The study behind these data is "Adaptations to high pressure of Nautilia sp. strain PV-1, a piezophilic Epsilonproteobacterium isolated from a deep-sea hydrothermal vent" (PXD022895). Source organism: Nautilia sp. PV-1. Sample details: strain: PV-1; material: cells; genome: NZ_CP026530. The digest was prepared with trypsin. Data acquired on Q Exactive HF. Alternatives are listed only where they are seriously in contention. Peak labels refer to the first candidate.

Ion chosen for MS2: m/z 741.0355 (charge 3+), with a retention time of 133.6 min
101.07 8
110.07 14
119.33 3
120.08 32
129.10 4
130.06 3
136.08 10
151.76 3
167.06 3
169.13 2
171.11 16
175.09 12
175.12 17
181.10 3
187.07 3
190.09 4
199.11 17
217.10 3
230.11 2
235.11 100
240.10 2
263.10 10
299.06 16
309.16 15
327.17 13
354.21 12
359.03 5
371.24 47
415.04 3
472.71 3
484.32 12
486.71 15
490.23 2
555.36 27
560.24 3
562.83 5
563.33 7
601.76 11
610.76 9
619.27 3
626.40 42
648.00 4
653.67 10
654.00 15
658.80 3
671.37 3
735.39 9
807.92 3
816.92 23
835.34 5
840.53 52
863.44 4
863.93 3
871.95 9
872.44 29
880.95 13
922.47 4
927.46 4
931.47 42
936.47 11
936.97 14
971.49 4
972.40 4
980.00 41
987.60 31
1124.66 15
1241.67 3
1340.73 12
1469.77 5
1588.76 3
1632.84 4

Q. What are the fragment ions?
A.
- 175.12: y1
- 371.24: y3
- 484.32: y4
- 555.36: y5
- 626.40: y6
- 840.53: y8
- 987.60: y9
- 1124.66: y10
- 562.83: y10(2+)
- 1340.73: y12
- 1469.77: y13
- 735.39: y13(2+)
- 1632.84: y14
- 816.92: y14(2+)
- 880.95: y15(2+)
- 931.47: y16(2+)
- 980.00: y17(2+)
- 653.67: y17(3+)
- 263.10: b2
- 354.21: y3-NH3
- 807.92: y14-H2O(2+)
- 871.95: y15-H2O(2+)
- 872.44: y15-NH3(2+)
- 922.47: y16-H2O(2+)
- 971.49: y17-NH3(2+)
- 235.11: a2
- 171.11: internal-PT-CO
- 181.10: internal-PT-H2O
- 199.11: internal-PT
- 230.11: internal-TQ
- 309.16: internal-PTQ-H2O
- 327.17: internal-PTQ
- 490.23: internal-PTQY
- 619.27: internal-PTQYE
- 101.07: immonium Q
- 110.07: immonium H
- 120.08: immonium F
- 136.08: immonium Y
- 654.00: y17(3+) iso1

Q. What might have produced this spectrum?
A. DFPTQYETDHFTLAAIPVR (confidence 99%)